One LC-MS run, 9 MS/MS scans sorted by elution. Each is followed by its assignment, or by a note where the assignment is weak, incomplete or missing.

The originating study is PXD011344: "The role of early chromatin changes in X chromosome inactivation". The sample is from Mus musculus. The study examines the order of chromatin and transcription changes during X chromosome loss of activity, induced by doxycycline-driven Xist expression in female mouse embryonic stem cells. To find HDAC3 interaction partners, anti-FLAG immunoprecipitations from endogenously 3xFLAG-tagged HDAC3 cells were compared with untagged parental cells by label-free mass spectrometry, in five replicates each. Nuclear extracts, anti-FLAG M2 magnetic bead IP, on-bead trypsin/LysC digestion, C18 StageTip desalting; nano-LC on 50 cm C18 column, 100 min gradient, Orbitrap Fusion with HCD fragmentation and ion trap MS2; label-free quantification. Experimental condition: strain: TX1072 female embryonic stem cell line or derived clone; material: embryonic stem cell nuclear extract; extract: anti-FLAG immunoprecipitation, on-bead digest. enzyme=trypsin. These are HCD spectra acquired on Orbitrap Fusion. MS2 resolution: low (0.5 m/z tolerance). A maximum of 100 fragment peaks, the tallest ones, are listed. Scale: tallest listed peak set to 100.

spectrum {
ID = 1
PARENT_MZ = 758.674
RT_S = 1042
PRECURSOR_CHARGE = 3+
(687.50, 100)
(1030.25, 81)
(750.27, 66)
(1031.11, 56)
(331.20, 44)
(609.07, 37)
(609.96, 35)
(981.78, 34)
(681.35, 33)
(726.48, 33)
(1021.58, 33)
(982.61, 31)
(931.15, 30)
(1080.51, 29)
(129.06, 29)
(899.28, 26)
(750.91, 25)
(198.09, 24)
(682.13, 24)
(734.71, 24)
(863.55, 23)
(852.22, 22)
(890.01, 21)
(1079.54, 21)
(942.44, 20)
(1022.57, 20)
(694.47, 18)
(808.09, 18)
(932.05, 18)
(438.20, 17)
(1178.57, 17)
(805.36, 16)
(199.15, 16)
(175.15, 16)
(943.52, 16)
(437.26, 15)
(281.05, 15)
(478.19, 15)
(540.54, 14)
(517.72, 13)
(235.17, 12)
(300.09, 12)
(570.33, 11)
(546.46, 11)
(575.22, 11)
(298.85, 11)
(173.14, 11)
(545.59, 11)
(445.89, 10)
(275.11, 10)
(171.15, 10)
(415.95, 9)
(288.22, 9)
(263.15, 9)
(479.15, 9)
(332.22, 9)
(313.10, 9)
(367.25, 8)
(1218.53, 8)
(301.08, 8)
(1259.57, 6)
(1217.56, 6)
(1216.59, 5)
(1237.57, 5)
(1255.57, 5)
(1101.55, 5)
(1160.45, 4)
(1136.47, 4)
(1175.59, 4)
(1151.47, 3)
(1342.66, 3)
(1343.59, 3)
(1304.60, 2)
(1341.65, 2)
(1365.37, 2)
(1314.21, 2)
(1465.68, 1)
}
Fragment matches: none made
Shortlist: unassigned
Observed mass: 2273.000 Da

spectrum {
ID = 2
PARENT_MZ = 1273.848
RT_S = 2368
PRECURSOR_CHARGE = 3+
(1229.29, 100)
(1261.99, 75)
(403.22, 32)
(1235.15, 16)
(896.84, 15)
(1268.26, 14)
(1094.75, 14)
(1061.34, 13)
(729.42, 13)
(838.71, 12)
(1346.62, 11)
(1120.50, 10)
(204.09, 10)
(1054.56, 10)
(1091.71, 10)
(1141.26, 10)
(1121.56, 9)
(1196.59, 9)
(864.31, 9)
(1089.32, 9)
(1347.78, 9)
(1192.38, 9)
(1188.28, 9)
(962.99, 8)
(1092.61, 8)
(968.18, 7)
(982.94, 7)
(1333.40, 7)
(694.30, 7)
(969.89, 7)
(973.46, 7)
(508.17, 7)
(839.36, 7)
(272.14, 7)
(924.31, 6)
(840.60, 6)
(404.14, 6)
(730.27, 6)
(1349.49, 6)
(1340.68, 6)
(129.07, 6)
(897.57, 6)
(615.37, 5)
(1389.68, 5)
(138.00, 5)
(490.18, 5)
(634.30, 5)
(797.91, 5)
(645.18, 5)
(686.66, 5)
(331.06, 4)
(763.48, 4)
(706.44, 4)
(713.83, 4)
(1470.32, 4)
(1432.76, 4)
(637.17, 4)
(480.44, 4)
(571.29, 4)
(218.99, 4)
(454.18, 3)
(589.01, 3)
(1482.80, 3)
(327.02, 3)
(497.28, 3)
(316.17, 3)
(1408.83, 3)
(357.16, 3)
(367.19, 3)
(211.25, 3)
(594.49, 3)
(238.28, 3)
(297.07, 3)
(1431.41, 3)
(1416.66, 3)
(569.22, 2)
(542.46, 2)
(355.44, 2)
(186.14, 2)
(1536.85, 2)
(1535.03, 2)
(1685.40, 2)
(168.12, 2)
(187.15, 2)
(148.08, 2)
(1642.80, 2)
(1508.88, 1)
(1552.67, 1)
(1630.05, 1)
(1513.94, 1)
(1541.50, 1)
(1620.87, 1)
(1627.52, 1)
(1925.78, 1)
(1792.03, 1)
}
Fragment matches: none made
Shortlist: none found
Observed mass: 3818.522 Da

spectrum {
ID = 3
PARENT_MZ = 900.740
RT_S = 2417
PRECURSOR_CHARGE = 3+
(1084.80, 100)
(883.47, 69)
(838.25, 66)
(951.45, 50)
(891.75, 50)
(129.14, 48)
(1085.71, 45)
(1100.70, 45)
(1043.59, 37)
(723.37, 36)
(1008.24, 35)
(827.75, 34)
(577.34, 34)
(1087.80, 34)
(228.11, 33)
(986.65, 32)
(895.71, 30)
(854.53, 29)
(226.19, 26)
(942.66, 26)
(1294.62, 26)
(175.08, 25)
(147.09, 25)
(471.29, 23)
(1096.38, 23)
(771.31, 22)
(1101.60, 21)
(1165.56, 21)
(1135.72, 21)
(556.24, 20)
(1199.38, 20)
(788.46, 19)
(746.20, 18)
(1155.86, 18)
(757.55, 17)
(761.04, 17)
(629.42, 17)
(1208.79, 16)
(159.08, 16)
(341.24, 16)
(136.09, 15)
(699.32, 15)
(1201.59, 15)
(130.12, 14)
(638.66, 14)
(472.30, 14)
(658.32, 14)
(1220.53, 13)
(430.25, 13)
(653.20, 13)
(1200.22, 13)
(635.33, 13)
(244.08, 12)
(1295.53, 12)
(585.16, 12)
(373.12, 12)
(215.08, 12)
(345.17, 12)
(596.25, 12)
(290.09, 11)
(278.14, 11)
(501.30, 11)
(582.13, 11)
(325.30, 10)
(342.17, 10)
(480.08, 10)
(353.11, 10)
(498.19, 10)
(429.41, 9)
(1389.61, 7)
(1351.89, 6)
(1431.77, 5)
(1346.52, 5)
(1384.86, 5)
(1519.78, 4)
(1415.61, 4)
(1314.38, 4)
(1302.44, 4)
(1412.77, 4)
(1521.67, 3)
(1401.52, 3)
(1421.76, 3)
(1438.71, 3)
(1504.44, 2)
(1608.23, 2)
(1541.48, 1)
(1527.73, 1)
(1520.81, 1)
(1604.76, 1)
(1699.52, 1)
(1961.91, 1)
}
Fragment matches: 147.09 y1 +K | 278.14 y2 +M | 480.08 y4 +SD | 577.34 y5 +P | 353.11 y6 2+ +Q | 1096.38 y9 +PMY | 1294.62 y11 +PT | 1519.78 y13 +PQ | 942.66 y16 2+ +VQH | 1008.24 y17 2+ +M | 1043.59 y18 2+ +A | 1100.70 y19 2+ +N | 838.25 y22 3+ +PSQ | 373.12 b4 | 501.30 b5 +Q | 1604.76 b15 | 129.14 y1-H2O | 1389.61 b13-NH3 | 345.17 a4 | 658.32 a7 | 136.09 imm Y | 1295.53 y11 13C | 1520.81 y13 13C
Shortlist:
* MGPSQNAMVQHPQPTPMYQPSDMK, 99%
Observed mass: 2699.198 Da
Order taken from the database: M1-G2, P3-S4, V9-H11, P12-Q13, P14-T15, P16-Y18, S21-D22

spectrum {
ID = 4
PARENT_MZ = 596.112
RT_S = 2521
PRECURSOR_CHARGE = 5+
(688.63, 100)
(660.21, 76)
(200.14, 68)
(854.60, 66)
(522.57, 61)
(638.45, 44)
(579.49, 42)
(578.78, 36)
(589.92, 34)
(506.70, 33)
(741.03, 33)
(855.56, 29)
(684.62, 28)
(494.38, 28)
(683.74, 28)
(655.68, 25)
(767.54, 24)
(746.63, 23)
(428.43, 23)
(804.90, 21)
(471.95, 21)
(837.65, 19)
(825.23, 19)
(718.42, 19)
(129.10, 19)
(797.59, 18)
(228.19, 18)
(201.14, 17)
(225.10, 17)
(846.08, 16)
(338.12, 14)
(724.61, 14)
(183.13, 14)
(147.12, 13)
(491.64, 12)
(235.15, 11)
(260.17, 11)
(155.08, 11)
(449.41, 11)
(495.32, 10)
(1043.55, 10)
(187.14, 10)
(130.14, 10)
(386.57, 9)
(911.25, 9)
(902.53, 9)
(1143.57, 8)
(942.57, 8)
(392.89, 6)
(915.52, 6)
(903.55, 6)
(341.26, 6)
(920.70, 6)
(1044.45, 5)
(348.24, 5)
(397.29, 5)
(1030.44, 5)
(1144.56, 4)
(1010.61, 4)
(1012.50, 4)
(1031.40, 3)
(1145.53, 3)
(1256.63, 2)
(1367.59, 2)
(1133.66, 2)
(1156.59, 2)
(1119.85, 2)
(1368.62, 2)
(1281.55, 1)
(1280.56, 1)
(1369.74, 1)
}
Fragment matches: 147.12 y1 +K | 260.17 y2 +I | 397.29 y3 +H | 494.38 y4 +P | 718.42 y6 +SH | 942.57 y8 +SH | 471.95 y8 2+ | 1043.55 y9 +T | 522.57 y9 2+ | 1156.59 y10 +I | 578.78 y10 2+ | 724.61 y19 3+ | 804.90 y21 3+ +LQ | 228.19 b2 +NL | 341.26 b3 +L | 854.60 b15 2+ | 911.25 b16 2+ +I | 129.10 y1-H2O | 837.65 y7-H2O | 200.14 a2 | 428.43 b4 or y7 2+ | 495.32 y4 13C | 1044.45 y9 13C
Shortlist:
* NLLSHLQTGRDLEDDIITSHSHPHIK, 99%
Observed mass: 2975.524 Da
Order taken from the database: N1-L2, S4-H5, L6-Q7, T8-D15, S19-H20, S21-H22

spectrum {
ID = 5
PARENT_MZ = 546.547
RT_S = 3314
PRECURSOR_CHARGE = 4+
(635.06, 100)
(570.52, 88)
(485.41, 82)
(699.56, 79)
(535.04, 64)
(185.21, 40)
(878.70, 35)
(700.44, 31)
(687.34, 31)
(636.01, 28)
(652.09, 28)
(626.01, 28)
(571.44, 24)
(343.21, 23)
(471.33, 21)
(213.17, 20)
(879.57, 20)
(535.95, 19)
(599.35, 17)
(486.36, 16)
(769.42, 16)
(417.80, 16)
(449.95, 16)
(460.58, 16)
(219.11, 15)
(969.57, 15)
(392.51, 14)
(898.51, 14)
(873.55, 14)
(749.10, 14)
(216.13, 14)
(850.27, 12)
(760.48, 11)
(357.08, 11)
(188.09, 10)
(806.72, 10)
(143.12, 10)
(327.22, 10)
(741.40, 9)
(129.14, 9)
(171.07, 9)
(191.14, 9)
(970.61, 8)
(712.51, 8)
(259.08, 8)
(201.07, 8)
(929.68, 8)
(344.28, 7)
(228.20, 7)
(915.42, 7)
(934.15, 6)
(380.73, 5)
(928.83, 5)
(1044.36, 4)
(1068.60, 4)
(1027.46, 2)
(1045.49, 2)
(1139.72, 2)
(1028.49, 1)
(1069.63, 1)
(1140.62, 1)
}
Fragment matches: none made
Shortlist: no reliable match
Observed mass: 2182.159 Da

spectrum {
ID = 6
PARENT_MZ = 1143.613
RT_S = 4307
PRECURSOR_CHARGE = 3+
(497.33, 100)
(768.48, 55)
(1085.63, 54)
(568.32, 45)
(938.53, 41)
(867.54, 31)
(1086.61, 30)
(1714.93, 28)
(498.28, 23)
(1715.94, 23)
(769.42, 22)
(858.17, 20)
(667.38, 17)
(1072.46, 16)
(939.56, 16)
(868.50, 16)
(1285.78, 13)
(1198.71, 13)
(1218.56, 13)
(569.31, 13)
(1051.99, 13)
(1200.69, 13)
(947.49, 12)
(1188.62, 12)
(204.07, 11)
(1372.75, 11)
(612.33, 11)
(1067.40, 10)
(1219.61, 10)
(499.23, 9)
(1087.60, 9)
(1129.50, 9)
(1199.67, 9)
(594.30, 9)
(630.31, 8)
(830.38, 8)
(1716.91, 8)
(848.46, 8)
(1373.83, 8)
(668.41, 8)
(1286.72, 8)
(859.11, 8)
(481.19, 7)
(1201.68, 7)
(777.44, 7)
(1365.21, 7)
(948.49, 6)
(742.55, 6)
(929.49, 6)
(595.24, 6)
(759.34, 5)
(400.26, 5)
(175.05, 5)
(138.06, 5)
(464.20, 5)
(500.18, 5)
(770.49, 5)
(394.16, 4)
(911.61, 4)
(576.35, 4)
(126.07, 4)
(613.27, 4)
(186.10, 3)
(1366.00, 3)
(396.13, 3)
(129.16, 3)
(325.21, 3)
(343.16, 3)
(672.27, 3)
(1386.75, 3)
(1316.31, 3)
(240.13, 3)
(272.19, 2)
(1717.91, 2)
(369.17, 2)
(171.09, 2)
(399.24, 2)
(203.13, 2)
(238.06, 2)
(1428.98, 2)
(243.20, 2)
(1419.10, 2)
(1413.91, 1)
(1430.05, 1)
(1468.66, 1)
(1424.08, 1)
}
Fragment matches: none made
Shortlist: not identified
Observed mass: 3427.817 Da

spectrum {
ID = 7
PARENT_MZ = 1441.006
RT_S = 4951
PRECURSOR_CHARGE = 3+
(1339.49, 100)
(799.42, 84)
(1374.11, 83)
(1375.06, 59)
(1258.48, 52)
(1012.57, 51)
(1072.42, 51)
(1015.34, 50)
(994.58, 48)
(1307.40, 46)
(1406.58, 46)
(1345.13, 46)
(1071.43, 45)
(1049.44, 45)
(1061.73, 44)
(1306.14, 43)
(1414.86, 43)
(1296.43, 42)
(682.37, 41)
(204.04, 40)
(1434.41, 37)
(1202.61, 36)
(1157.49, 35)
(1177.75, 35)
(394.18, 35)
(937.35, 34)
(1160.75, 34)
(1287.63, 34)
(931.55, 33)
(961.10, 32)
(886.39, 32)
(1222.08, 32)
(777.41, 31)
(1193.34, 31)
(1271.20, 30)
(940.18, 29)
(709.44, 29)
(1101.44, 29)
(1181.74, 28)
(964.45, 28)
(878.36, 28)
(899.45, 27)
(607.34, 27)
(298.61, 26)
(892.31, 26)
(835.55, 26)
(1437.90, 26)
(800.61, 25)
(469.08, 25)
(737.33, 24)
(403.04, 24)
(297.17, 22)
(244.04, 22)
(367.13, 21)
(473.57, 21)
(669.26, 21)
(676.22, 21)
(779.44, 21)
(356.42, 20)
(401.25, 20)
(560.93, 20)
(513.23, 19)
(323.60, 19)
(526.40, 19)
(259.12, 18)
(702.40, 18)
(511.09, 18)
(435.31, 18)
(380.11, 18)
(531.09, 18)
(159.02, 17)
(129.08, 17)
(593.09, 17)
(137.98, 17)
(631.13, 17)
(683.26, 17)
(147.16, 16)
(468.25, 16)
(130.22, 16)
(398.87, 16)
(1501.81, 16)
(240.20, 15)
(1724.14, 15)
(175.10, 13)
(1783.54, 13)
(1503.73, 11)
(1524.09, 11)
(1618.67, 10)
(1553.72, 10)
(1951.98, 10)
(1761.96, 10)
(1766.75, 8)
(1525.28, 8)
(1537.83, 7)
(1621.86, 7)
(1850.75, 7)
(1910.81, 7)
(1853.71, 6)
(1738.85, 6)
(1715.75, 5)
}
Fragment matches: none made
Shortlist: no reliable match
Observed mass: 4319.996 Da

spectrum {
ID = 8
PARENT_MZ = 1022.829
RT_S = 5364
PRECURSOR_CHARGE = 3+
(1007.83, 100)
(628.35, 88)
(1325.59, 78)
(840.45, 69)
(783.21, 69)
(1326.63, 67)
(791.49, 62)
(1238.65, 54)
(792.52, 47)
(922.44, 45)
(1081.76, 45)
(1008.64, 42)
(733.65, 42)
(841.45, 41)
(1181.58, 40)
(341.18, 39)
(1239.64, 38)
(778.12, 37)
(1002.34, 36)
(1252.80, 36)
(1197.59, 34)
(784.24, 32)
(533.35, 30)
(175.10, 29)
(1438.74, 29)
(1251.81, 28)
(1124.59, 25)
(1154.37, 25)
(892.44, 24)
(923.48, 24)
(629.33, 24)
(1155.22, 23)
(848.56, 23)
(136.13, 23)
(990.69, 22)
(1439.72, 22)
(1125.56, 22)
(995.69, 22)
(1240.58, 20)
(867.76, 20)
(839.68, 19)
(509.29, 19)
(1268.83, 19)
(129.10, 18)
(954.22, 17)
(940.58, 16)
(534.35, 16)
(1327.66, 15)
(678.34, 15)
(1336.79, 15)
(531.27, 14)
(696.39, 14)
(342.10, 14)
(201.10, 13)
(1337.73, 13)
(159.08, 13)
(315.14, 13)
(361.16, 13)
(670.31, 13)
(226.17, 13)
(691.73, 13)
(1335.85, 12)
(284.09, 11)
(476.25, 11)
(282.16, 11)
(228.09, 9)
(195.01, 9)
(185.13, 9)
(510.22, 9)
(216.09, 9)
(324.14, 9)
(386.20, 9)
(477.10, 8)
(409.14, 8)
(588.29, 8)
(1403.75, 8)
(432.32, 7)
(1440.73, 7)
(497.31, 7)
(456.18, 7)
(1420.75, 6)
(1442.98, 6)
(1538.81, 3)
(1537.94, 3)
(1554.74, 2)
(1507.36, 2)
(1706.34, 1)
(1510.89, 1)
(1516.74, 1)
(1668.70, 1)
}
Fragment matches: none made
Shortlist: unknown
Observed mass: 3065.465 Da

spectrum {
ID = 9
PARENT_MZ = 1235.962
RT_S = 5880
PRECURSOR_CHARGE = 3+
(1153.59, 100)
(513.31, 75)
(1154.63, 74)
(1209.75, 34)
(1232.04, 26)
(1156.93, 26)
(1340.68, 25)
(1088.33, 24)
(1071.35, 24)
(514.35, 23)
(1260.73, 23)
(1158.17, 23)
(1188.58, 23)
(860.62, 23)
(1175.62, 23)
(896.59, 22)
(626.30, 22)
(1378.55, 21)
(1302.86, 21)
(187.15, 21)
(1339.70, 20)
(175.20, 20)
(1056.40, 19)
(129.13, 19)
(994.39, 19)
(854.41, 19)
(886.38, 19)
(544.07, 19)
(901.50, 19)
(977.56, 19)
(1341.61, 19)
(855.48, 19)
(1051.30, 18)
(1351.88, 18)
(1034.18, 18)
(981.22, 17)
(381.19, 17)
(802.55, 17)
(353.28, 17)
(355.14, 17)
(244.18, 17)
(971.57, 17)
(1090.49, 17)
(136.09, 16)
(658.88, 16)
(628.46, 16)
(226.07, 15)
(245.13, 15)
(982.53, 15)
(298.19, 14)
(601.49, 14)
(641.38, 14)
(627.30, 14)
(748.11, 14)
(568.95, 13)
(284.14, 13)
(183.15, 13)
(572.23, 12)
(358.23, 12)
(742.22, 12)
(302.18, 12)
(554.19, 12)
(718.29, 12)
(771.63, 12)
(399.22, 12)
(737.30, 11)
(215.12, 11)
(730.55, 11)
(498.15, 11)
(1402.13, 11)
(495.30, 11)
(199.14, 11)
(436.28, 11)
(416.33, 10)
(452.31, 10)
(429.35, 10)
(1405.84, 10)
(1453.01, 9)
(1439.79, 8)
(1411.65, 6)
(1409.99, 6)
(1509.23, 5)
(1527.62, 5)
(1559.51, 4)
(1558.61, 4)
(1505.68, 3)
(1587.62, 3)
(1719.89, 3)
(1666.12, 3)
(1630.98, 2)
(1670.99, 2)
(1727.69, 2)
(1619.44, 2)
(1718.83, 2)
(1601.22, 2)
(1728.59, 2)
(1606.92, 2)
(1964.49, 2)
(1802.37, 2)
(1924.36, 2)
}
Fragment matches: none made
Shortlist: no confident match
Observed mass: 3704.864 Da